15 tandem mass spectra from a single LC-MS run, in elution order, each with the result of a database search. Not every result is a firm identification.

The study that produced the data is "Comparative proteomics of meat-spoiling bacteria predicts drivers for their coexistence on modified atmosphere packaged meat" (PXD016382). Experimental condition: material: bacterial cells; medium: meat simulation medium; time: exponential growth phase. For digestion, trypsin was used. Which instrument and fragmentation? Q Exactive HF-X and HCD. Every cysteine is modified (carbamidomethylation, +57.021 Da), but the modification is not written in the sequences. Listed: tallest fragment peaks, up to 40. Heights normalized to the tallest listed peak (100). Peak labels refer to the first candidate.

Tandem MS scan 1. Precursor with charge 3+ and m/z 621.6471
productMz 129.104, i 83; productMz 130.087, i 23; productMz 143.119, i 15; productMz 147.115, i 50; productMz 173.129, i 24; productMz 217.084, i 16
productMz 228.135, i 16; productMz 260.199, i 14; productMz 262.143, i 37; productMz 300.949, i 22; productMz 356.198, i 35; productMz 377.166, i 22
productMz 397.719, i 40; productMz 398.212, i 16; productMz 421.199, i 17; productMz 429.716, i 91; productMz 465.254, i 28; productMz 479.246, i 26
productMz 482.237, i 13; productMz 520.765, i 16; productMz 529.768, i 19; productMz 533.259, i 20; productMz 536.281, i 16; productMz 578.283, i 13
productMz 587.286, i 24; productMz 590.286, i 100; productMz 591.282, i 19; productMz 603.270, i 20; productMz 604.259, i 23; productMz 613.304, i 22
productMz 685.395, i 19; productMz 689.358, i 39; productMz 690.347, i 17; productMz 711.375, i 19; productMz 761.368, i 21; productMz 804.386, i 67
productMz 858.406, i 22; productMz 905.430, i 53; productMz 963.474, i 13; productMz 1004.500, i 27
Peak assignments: {"y1 +K": 147.115, "y2 +D": 262.143, "y3 +D": 377.166, "y5 +GV": 533.259, "y6 +G": 590.286, "y7 +V": 689.358, "y8 +D": 804.386, "y9 +T": 905.430, "y10 +V": 1004.500, "b7": 711.375, "b7++": 356.198, "b8 +M[Oxidation]": 858.406, "b8++": 429.716, "b9++ +V": 479.246, "b10++ +T": 529.768, "b11++ +D": 587.286, "y1-H2O": 129.104, "y1-NH3": 130.087, "y12-NH3++": 603.270, "b8-NH3++": 421.199, "b10-H2O++": 520.765, "b11-H2O++": 578.283, "internal TD": 217.084}
Potential peptides:
1) KTTHTAAM[Oxidation]VTDVGGVDDK picked at isotope +1, 99%

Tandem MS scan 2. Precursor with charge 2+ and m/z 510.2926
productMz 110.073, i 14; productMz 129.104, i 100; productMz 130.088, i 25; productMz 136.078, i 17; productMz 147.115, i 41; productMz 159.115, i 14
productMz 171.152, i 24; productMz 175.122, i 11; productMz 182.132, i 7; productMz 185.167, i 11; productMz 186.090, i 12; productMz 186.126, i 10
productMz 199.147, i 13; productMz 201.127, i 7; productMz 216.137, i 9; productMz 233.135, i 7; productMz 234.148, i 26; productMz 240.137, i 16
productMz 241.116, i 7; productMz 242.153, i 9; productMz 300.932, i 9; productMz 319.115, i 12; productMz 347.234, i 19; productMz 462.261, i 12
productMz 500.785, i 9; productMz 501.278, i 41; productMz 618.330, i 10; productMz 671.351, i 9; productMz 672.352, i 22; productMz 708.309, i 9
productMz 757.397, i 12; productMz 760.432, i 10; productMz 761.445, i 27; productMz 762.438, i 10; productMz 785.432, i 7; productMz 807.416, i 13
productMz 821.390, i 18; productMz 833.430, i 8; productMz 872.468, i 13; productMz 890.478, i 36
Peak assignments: {"y1 +K": 147.115, "y2 +S": 234.148, "y3 +L": 347.234, "y4 +D": 462.261, "y7 +NAI": 760.432, "b6": 671.351, "y1-H2O": 129.104, "y1-NH3": 130.088, "y2-H2O": 216.137, "b2-H2O": 240.137, "b6 13C": 672.352}
Potential peptides:
1) KENAIDLSK picked at isotope +2, 99%

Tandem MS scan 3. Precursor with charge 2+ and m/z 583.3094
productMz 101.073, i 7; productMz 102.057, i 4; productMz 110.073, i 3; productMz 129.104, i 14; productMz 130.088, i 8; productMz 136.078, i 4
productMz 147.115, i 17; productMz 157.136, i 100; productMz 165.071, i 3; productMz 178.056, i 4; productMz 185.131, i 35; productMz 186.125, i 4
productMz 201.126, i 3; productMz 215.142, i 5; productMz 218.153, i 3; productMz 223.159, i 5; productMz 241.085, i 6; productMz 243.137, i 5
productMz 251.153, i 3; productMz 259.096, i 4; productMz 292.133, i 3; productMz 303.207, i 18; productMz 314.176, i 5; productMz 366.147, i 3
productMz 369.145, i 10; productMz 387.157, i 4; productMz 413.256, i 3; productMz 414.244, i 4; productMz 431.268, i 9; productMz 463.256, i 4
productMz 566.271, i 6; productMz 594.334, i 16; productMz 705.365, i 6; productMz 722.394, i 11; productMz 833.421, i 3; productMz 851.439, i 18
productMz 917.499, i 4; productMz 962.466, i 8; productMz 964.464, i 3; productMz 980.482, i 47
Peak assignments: {"y1 +K": 147.115, "y3 +GV": 303.207, "y4 +Q": 431.268, "y5 +Y": 594.334, "y6 +Q": 722.394, "y7 +E": 851.439, "y8 +E": 980.482, "b2 +AI": 185.131, "b3 +E": 314.176, "y1-H2O": 129.104, "y1-NH3": 130.088, "y4-H2O": 413.256, "y4-NH3": 414.244, "y6-NH3": 705.365, "y7-H2O": 833.421, "y8-H2O": 962.466, "a2": 157.136, "internal IE-CO": 215.142, "internal EE-H2O": 241.085, "internal IE": 243.137, "internal EE": 259.096, "internal QY": 292.133, "internal EEQ-H2O": 369.145, "internal EEQ": 387.157, "imm(Q)": 101.073, "imm(E)": 102.057, "imm(Y)": 136.078}
Potential peptides:
1) AIEEQYQGVK picked at isotope +1, 99%

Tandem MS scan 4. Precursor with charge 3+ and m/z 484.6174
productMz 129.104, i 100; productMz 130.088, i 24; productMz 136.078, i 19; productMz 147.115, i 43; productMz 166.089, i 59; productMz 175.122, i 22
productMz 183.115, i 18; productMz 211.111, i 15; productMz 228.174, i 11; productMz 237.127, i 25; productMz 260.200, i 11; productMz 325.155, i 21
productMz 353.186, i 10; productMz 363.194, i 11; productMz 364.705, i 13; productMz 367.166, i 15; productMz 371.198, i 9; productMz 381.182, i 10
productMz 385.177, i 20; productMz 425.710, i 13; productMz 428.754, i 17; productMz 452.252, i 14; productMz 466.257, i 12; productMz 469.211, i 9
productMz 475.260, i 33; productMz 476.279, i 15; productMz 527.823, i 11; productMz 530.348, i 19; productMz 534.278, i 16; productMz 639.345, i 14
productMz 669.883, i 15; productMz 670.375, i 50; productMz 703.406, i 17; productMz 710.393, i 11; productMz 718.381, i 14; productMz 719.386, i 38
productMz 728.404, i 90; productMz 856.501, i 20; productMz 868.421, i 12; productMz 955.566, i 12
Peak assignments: {"y1 +K": 147.115, "y2 +I": 260.200, "y7": 728.404, "y7++": 364.705, "y8 +K": 856.501, "y8++": 428.754, "y9 +V": 955.566, "y10++ +V": 527.823, "y13++ +NST[Dehydrated]": 669.883, "y1-H2O": 129.104, "y1-NH3": 130.088, "y7-H2O": 710.393, "b2-NH3": 211.111, "b4-NH3": 381.182, "internal PANDA": 469.211}
Potential peptides:
1) INST[Dehydrated]VVKPANDAIK, 55%
2) INS[Dehydrated]TVVKPANDAIK, 35%

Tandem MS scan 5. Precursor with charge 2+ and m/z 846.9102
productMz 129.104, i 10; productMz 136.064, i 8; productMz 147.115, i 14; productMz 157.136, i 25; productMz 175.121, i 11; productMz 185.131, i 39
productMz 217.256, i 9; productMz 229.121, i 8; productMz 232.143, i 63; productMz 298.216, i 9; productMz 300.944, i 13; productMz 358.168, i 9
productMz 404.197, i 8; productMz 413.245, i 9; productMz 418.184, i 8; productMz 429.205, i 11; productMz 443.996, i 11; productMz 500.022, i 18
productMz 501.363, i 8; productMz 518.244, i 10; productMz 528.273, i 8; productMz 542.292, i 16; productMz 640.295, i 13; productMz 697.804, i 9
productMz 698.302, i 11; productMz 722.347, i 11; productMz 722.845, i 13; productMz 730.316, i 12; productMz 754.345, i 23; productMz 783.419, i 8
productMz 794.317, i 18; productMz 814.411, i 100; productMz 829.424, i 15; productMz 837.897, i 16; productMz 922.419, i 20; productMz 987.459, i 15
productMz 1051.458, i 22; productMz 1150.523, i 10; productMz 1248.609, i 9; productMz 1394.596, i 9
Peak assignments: {"y1 +R": 175.121, "y2 +G": 232.143, "y4 +GD": 404.197, "y5 +N": 518.244, "y7 +EM[Oxidation]": 794.317, "y8 +K": 922.419, "y9 +E": 1051.458, "y10 +V": 1150.523, "y11++ +E": 640.295, "y12 +D": 1394.596, "y12++": 697.804, "y13++ +I": 754.345, "b2 +AI": 185.131, "b3 +I": 298.216, "b4 +D": 413.245, "b5 +E": 542.292, "y7-CH4SO": 730.316, "y9-CH4SO": 987.459, "y13-CH4SO++": 722.347, "a2": 157.136, "parent-CH4SO++": 814.411, "parent-NH3++": 837.897, "internal ID": 229.121, "internal IDE": 358.168, "y12++ 13C": 698.302, "y13-CH4SO++ 13C": 722.845}
Potential peptides:
1) AIIDEVEKEM[Oxidation]NGDGR picked at isotope +1, 99%

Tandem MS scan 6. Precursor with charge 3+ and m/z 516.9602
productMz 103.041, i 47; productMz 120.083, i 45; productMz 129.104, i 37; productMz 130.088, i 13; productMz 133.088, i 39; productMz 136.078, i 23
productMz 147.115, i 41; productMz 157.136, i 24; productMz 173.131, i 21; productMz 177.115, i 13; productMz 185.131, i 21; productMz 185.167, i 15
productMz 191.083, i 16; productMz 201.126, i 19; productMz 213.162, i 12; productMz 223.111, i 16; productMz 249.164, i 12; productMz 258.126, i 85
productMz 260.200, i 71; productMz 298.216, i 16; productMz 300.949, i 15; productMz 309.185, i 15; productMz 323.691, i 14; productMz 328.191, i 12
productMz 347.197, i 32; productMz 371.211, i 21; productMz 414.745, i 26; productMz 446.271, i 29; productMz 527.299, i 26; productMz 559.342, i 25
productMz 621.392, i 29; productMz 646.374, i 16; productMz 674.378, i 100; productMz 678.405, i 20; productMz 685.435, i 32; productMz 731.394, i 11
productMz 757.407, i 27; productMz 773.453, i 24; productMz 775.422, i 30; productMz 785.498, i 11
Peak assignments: {"y1 +K": 147.115, "y3 +AE": 347.197, "y4 +V": 446.271, "y5 +L": 559.342, "y6 +D": 674.378, "y7 +V": 773.453, "b5": 527.299, "b7 +FT": 775.422, "y1-H2O": 129.104, "y1-NH3": 130.088, "b7-H2O": 757.407, "internal VDL": 328.191, "imm(F)": 120.083}
Potential peptides:
1) LREAGFTVDLVAEK picked at isotope +1, 90%

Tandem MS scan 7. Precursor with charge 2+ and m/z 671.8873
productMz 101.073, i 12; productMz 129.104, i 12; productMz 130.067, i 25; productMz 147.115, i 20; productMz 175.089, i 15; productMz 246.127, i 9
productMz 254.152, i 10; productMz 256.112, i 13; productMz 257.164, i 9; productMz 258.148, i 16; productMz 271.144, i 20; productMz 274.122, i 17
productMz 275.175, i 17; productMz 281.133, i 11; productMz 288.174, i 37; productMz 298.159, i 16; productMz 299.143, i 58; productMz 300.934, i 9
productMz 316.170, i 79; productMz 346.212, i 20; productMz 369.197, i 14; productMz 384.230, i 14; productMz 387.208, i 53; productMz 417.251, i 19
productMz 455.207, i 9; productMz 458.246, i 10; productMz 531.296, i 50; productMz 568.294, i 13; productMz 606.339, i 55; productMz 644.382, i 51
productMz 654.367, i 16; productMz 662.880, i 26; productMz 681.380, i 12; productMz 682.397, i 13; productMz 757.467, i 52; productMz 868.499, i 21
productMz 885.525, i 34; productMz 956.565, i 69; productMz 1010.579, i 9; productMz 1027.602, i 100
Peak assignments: {"y1 +K": 147.115, "y2 +Q": 275.175, "y3 +A": 346.212, "y4 +A": 417.251, "y5 +N": 531.296, "y6 +I": 644.382, "y7 +L": 757.467, "y8 +Q": 885.525, "y9 +A": 956.565, "y10 +A": 1027.602, "b2 +LW[Oxidation]": 316.170, "b3 +A": 387.208, "b4 +A": 458.246, "y1-H2O": 129.104, "y2-H2O": 257.164, "y2-NH3": 258.148, "y8-NH3": 868.499, "y10-NH3": 1010.579, "b2-H2O": 298.159, "b3-H2O": 369.197, "b5-H2O": 568.294, "b6-H2O": 681.380, "a2": 288.174, "parent-H2O++": 662.880, "internal W[Oxidation]A-CO": 246.127, "internal AAQ": 271.144, "internal W[Oxidation]A": 274.122, "internal AAQL": 384.230, "imm(Q)": 101.073}
Potential peptides:
1) LW[Oxidation]AAQLINAAQK, 75%
2) none of these, 25%

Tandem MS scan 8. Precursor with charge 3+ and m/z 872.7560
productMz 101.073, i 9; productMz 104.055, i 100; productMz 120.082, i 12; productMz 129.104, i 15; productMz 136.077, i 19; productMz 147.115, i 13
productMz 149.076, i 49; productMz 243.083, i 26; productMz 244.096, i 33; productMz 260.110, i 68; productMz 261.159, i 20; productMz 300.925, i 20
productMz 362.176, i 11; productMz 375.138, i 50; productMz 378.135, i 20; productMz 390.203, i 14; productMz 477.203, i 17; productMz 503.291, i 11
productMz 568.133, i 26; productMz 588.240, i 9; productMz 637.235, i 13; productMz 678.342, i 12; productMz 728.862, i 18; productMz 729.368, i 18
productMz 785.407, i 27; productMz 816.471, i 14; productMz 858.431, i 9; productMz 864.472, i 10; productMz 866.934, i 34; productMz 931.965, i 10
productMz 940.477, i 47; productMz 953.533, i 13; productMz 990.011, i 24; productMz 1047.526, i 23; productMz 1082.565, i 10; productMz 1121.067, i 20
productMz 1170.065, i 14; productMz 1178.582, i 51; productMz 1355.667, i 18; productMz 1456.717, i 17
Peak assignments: {"y1 +K": 147.115, "y2 +N": 261.159, "y3 +E": 390.203, "y4 +I": 503.291, "y7 +GQK": 816.471, "y8 +H": 953.533, "y9 +E": 1082.565, "y12 +GTD": 1355.667, "y12++": 678.342, "y13 +T": 1456.717, "y13++": 728.862, "y14++ +L": 785.407, "y15++ +Y": 866.934, "y16++ +F": 940.477, "y17++ +V": 990.011, "y18++ +D": 1047.526, "y19++ +F": 1121.067, "y20++ +D": 1178.582, "b2 +MQ": 260.110, "b3 +D": 375.138, "b5 +FD": 637.235, "y1-H2O": 129.104, "y15-NH3++": 858.431, "y16-NH3++": 931.965, "y20-NH3++": 1170.065, "b2-NH3": 243.083, "internal QD": 244.096, "internal FDV": 362.176, "internal DFD": 378.135, "internal DFDV": 477.203, "imm(Q)": 101.073, "imm(M)": 104.055, "imm(F)": 120.082, "imm(Y)": 136.077, "y13++ 13C": 729.368}
Potential peptides:
1) MQDFDVFYLTGTDEHGQKIENK picked at isotope +1, 99%

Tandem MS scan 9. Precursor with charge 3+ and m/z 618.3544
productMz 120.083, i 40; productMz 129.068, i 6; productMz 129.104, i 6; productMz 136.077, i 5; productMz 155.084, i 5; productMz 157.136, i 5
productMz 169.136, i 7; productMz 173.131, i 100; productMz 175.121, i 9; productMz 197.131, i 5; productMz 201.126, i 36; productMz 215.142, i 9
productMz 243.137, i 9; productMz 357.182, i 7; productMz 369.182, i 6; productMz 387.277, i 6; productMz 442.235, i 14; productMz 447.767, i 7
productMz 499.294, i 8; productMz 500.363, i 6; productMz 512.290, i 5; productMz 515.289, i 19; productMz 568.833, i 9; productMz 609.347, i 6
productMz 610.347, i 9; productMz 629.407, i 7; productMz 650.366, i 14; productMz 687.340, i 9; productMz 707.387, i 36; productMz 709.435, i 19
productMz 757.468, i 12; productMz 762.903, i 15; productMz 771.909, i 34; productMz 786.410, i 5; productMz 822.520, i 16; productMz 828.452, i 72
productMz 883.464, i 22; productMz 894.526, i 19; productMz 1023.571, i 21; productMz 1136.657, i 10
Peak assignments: {"y1 +R": 175.121, "y3 +VI": 387.277, "y4 +I": 500.363, "y5 +E": 629.407, "y6 +Q": 757.468, "y7 +H": 894.526, "y7++": 447.767, "y8 +E": 1023.571, "y8++": 512.290, "y9 +L": 1136.657, "y9++": 568.833, "y10++ +Y": 650.366, "b2 +SI": 201.126, "a2": 173.131, "internal LT-H2O": 197.131, "internal LT": 215.142, "internal LE": 243.137, "imm(Y)": 136.077}
Potential peptides:
1) SILTHYLEHQEIVIR picked at isotope +2, 99%

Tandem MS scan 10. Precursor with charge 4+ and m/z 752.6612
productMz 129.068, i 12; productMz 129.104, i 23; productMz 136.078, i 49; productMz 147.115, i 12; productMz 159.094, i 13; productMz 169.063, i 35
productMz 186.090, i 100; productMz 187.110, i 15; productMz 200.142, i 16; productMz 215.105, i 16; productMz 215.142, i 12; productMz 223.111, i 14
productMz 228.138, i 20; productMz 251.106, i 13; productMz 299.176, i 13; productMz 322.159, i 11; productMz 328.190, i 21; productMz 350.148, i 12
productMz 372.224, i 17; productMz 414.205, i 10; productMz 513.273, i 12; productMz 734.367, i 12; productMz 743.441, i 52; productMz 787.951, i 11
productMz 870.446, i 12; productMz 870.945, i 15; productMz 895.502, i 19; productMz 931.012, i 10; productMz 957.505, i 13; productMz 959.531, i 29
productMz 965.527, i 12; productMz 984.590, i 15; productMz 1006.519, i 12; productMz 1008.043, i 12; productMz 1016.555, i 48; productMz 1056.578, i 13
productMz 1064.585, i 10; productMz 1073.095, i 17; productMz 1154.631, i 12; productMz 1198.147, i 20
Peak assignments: {"y1 +K": 147.115, "y6": 743.441, "y6++": 372.224, "y9 +GAI": 984.590, "y14++": 787.951, "y16++ +NT": 895.502, "y17++ +A": 931.012, "y18++ +G": 959.531, "y19++ +N": 1016.555, "y20++ +I": 1073.095, "y21++ +Y": 1154.631, "y22++ +S": 1198.147, "b2 +GQ": 186.090, "b3 +L": 299.176, "b4 +D": 414.205, "b5 +V": 513.273, "y1-H2O": 129.104, "y19-NH3++": 1008.043, "y20-NH3++": 1064.585, "b2-NH3": 169.063, "internal GA": 129.068, "internal VS": 187.110, "internal IN-CO": 200.142, "internal DV": 215.105, "internal SY-CO": 223.111, "internal IN": 228.138, "internal SY": 251.106, "internal LDV": 328.190, "imm(Y)": 136.078}
Potential peptides:
1) GQLDVVSYINGANTSFDKLGAIPEELKK picked at isotope +1, 99%

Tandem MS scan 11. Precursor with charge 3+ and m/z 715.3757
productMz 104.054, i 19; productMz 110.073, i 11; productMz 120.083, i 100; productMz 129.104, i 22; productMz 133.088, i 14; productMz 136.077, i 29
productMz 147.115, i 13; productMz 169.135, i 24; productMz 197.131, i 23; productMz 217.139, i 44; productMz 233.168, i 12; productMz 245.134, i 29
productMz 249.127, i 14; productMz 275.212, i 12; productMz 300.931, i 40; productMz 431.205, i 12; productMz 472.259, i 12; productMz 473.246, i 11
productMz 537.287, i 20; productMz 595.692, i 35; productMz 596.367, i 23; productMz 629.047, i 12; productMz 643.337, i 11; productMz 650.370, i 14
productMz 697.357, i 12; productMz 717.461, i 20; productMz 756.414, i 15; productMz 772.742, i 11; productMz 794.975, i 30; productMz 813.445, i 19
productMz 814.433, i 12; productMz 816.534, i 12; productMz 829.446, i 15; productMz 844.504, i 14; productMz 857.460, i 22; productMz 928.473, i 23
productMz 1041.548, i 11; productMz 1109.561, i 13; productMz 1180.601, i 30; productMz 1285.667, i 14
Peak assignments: {"y4": 537.287, "y5 +L": 650.370, "y6 +Y": 813.445, "y7 +D": 928.473, "y8 +L": 1041.548, "y10 +PF": 1285.667, "y10++": 643.337, "b4": 472.259, "b7 +VGQ": 756.414, "b8 +T": 857.460, "internal PFLD": 473.246, "imm(F)": 120.083, "imm(Y)": 136.077}
Potential peptides:
1) RISDVGQTPFLDYLFNTR picked at isotope +2, 90%

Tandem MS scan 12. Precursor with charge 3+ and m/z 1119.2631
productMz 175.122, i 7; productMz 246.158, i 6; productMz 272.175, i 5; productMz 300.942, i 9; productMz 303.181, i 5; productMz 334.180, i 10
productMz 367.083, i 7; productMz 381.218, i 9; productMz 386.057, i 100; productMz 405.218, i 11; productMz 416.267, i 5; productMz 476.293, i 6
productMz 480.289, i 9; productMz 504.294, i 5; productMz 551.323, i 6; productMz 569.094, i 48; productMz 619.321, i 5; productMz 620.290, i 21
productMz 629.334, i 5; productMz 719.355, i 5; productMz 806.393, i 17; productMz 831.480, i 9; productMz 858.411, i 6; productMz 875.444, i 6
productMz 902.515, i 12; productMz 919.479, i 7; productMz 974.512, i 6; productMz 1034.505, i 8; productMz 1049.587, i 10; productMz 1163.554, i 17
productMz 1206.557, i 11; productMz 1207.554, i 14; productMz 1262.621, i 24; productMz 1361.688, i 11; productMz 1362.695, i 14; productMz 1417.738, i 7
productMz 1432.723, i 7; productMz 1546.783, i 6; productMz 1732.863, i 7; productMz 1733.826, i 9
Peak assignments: {"y1 +R": 175.122, "y2 +A": 246.158, "y4 +AV": 416.267, "y8": 831.480, "y9 +A": 902.515, "y10 +F": 1049.587, "b24-NH3++": 1361.688, "b28-NH3++": 1546.783}
Potential peptides:
1) VLEKGDYTIDQIDLFQLNEAFASQSIAVAR picked at isotope +1, 55%
2) none of these, 45%

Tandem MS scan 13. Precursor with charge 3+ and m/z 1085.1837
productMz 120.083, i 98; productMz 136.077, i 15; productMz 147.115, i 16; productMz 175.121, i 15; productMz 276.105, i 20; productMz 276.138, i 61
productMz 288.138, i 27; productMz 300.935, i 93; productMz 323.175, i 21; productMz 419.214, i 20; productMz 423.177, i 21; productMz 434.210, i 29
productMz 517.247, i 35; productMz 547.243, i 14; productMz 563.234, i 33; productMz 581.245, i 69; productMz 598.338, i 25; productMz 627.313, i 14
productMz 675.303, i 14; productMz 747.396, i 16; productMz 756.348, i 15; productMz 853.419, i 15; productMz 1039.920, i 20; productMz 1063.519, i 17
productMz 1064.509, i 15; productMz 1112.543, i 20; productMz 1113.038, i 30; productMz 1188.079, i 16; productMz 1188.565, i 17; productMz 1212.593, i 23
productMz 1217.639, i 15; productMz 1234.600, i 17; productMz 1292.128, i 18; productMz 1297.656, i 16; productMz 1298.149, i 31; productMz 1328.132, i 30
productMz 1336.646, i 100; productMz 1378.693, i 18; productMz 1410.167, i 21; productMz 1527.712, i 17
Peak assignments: {"y5": 547.243, "y6 +Q": 675.303, "y13": 1527.712, "y20++": 1188.079, "y23++ +PEA": 1336.646, "b4": 434.210, "b5 +M[Oxidation]": 581.245, "y23-NH3++": 1328.132, "b3-H2O": 288.138, "b5-CH4SO": 517.247, "b5-H2O": 563.234, "parent-CH4SO+++": 1063.519, "internal QM[Oxidation]": 276.105, "internal FQ": 276.138, "internal FQM[Oxidation]": 423.177, "imm(F)": 120.083, "imm(Y)": 136.077}
Potential peptides:
1) ASFQM[Oxidation]PEATLDEIYIHLTKEEDQLNDDA picked at isotope +1, 90%

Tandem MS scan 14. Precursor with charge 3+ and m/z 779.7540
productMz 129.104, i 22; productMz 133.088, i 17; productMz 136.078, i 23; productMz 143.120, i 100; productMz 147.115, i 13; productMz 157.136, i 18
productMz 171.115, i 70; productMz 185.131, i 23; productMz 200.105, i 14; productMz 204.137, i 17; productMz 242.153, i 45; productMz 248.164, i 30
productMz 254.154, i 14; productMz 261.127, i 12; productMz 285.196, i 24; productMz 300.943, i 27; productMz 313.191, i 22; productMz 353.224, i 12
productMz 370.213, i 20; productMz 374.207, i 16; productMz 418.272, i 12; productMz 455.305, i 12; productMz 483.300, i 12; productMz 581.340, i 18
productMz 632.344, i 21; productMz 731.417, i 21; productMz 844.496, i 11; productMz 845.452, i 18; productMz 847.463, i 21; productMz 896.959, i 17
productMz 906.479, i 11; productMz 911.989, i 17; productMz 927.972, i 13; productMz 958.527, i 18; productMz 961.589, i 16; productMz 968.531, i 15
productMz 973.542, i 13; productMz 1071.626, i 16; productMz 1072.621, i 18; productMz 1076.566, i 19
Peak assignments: {"y1 +K": 147.115, "y2 +T": 248.164, "y4 +AV": 418.272, "y5 +Y": 581.340, "y9": 961.589, "y18++": 927.972, "b2 +AV": 171.115, "b3 +A": 242.153, "b4 +A": 313.191, "b5 +G": 370.213, "b6 +I": 483.300, "y1-H2O": 129.104, "a2": 143.120, "a4": 285.196, "a6": 455.305, "internal LA-CO": 157.136, "internal LA": 185.131, "internal AAG": 200.105, "internal PGV": 254.154, "internal PGVV": 353.224, "imm(Y)": 136.078}
Potential peptides:
1) AVAAGIPGVVVDGMDPLAVYAVTK and an aluminium ion in place of three protons (+23.958 Da), position not fixed by the fragments, 40%
2) none of these, 60%

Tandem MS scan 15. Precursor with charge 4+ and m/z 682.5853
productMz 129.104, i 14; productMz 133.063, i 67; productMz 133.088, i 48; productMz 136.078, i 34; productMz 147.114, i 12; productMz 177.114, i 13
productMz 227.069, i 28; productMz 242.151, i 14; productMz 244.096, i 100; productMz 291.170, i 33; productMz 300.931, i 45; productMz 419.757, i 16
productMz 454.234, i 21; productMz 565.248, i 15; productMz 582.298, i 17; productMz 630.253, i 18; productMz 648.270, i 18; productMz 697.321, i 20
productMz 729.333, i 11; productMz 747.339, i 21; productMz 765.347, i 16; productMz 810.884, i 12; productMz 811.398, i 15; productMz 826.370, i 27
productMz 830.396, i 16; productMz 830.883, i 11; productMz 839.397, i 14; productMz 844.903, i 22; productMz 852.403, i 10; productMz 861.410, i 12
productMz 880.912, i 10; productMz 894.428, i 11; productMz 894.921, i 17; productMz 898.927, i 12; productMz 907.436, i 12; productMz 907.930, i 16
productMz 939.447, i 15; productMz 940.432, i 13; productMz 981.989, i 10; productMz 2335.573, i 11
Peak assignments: none
Potential peptides: no reliable match